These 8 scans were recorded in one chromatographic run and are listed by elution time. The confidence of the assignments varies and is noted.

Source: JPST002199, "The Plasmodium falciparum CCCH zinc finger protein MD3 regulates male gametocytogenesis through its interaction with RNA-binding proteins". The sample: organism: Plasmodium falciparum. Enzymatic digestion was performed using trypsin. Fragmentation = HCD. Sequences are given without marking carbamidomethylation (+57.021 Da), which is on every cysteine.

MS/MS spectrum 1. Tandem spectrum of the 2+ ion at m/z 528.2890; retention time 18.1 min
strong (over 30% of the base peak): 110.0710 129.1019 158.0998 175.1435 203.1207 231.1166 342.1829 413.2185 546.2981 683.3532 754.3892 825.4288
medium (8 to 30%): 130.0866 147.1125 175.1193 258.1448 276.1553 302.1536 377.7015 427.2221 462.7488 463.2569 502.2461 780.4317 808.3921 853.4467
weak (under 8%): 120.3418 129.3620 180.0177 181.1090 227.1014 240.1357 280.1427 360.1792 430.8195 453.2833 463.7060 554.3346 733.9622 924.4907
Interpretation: LPKNTPEEK (toss-up, 40%) or KEAPKPEEK (long shot, 25%) or another sequence or form (long shot, 35%)
Different peptides fit this precursor.
Peak identities for the leading candidate: 147.11: y1, 276.16: y2, 502.25: y4, 302.15: y5++, 453.28: b4, 554.33: b5, 780.43: b7, 129.10: y1-H2O, 130.09: y1-NH3, 258.14: y2-H2O, 924.49: y8-H2O, 462.75: y8-H2O++

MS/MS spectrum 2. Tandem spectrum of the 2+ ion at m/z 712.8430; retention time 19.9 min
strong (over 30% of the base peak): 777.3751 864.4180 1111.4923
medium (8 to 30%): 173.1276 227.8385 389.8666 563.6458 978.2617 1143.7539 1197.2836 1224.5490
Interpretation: VTISCSGSSSNIGR (very likely, 90%)
Formula: C55H97N19O23S
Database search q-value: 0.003
Peak identities: 777.38: y8, 864.42: y9, 1111.49: y11, 1224.55: y12, 173.13: a2

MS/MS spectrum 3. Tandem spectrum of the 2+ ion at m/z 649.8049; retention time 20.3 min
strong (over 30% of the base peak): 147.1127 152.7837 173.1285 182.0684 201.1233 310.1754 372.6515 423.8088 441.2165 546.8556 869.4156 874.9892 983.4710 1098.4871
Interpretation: VTDNNNSIMYK (near certain, 99%)
Formula: C54H87N15O20S
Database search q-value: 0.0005
Peak identities: 147.11: y1, 310.18: y2, 441.22: y3, 869.42: y7, 1098.49: y9, 201.12: b2, 173.13: a2

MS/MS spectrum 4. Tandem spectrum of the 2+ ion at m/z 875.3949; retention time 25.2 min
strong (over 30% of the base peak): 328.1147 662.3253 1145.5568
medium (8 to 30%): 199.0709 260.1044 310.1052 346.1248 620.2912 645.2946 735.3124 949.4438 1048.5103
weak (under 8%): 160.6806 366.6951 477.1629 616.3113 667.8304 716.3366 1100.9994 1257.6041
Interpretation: ESEMQPVTLDNTEEK (near certain, 99%)
Formula: C71H116N18O31S
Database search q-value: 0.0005
Peak identities: 620.29: y5, 735.31: y6, 949.44: y8, 1048.51: y9, 1145.56: y10, 346.12: b3, 477.16: b4, 199.07: b2-H2O, 328.11: b3-H2O, 260.10: internal MQ

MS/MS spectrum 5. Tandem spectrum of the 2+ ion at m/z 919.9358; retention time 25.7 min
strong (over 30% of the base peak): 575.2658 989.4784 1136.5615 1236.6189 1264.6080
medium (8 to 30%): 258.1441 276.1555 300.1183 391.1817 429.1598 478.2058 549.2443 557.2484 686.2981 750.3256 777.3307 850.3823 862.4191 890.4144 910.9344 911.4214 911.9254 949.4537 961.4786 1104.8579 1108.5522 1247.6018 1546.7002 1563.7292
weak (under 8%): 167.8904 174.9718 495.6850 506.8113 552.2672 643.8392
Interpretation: NRYDNNLVFQPSDEK (near certain, 99%)
Formula: C79H119N23O28
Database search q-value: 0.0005
Peak identities: 276.16: y2, 391.18: y3, 478.21: y4, 575.27: y5, 850.38: y7, 949.45: y8, 549.24: b4, 777.33: b6, 890.41: b7, 989.48: b8, 1136.56: b9, 1264.61: b10, 1563.73: b13, 258.14: y2-H2O, 557.25: y5-H2O, 686.30: y6-NH3, 1247.60: b10-NH3, 1546.70: b13-NH3, 862.42: a7, 1108.55: a9, 1236.62: a10, 910.93: p-H2O++, 911.42: p-NH3++, 300.12: internal PSD, 429.16: internal PSDE, 911.93: p-NH3++ isotope

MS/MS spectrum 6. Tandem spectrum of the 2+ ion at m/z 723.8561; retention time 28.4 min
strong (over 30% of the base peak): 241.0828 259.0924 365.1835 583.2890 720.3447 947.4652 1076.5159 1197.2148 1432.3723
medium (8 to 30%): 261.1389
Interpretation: EELQNIHAFSMK (very likely, 90%)
Formula: C63H99N17O20S
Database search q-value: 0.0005
Peak identities: 365.18: y3, 583.29: y5, 720.34: y6, 947.47: y8, 259.09: b2, 241.08: b2-H2O

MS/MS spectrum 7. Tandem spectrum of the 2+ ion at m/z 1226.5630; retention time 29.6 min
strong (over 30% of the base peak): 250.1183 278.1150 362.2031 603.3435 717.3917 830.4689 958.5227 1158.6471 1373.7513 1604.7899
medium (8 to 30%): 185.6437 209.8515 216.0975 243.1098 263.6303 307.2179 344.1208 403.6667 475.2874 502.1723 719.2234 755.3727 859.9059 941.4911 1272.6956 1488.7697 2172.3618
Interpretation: NYDNNDLDDTNSIQLNQISQK (near certain, 99%)
Formula: C100H158N30O42
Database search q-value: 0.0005
Peak identities: 362.20: y3, 475.29: y4, 603.34: y5, 717.39: y6, 830.47: y7, 958.52: y8, 1158.65: y10, 1272.70: y11, 1373.75: y12, 1488.77: y13, 278.12: b2, 941.49: y8-NH3, 719.22: b6-NH3, 250.12: a2, 216.10: internal TN, 243.11: internal NQ, 344.12: internal DNN

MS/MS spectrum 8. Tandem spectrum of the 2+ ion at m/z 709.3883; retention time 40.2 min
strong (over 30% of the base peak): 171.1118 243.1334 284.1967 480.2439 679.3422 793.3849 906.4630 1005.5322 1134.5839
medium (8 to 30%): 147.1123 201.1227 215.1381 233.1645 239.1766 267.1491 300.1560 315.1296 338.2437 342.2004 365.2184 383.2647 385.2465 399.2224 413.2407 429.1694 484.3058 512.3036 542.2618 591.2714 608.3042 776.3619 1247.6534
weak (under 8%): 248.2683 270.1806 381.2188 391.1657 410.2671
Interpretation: GLLEVINAQDFAK (near certain, 99%)
Formula: C64H104N16O20
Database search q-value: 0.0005
Peak identities: 147.11: y1, 365.22: y3, 480.24: y4, 608.30: y5, 679.34: y6, 793.38: y7, 906.46: y8, 1005.53: y9, 1134.58: y10, 1247.65: y11, 171.11: b2, 284.20: b3, 413.24: b4, 512.30: b5, 201.12: y2-NH3, 591.27: y5-NH3, 776.36: y7-NH3, 385.25: a4, 215.14: internal LE-CO, 243.13: internal LE, 315.13: internal AQD, 342.20: internal LEV, 429.17: internal NAQD